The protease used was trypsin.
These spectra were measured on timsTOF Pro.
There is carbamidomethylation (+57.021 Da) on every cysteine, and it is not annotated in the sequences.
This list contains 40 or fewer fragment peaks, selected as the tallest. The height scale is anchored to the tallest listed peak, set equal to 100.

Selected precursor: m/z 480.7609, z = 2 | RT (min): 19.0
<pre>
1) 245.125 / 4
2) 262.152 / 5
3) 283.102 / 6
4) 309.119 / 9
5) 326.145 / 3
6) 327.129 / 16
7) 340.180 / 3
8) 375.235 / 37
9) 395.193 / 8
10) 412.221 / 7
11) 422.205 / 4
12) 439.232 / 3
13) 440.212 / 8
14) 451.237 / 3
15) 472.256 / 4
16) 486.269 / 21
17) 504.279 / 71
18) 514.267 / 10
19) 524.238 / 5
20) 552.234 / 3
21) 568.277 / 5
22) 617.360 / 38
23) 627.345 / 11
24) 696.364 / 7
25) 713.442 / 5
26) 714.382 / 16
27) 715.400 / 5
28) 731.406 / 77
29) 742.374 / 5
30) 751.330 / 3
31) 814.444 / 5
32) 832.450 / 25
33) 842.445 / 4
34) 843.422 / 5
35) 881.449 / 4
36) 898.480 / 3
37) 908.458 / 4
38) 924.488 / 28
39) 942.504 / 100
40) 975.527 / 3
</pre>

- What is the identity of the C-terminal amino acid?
  R, that is, arginine.

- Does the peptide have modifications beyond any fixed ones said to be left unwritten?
  No, there is none to report.

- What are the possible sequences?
  QTNLELSR, probability 0.99

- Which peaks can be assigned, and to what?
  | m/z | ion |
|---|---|
| 262.152 | y2 |
| 375.235 | y3 |
| 504.279 | y4 |
| 617.360 | y5 |
| 731.406 | y6 |
| 832.450 | y7 |
| 245.125 | y2-NH3 |
| 486.269 | y4-H2O |
| 714.382 | y6-NH3 |
| 814.444 | y7-H2O |
| 326.145 | b3-H2O |
| 327.129 | b3-NH3 |
| 439.232 | b4-H2O |
| 440.212 | b4-NH3 |
| 568.277 | b5-H2O |

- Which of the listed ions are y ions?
  y2, y3, y4, y5, y6 and y7.

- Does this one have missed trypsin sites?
  Missed sites: 0.

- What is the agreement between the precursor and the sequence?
  The theoretical m/z is 480.7591, which gives an error of +3.8 ppm.